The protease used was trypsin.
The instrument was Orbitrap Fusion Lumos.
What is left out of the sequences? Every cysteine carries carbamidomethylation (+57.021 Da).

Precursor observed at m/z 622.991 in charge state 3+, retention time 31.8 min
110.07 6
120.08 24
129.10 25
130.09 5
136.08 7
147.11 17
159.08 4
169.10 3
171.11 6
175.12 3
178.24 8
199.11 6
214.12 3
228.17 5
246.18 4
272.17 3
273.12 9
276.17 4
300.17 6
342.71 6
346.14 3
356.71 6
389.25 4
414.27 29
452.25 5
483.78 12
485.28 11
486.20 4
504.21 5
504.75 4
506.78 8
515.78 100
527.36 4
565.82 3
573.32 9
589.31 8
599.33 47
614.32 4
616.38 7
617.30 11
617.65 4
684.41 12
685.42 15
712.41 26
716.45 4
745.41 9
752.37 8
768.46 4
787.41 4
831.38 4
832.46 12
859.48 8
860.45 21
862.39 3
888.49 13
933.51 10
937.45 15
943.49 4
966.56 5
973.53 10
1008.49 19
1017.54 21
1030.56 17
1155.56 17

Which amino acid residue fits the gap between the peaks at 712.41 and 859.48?
The two peaks differ by 147.07; this matches phenylalanine (F), residue mass 147.07.

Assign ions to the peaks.
147.11 -> y1 +K | 452.25 -> y4 +SAF | 589.31 -> y5 +H | 752.37 -> y6 +Y | 937.45 -> y8 +GQ | 1008.49 -> y9 +A | 504.75 -> y9^2 | 1155.56 -> y10 +F | 485.28 -> b4 | 599.33 -> b5 +N | 300.17 -> b5^2 | 712.41 -> b6 +I | 356.71 -> b6^2 | 859.48 -> b7 +F | 129.10 -> y1-H2O | 130.09 -> y1-NH3 | 684.41 -> a6 | 110.07 -> immonium H | 120.08 -> immonium F | 136.08 -> immonium Y

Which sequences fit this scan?
RLSQNIFAGQYHSAFK
Conf.: 0.99
Apparently also in the isolation window: TGNLDEVQITR, 2+, precursor 623.32. Ions: 159.08 -> b2 | 175.12 -> y1 | 273.12 -> b3 | 276.17 -> y2 | 389.25 -> y3 | 616.38 -> y5 | 745.41 -> y6 | 860.45 -> y7 | 973.53 -> y8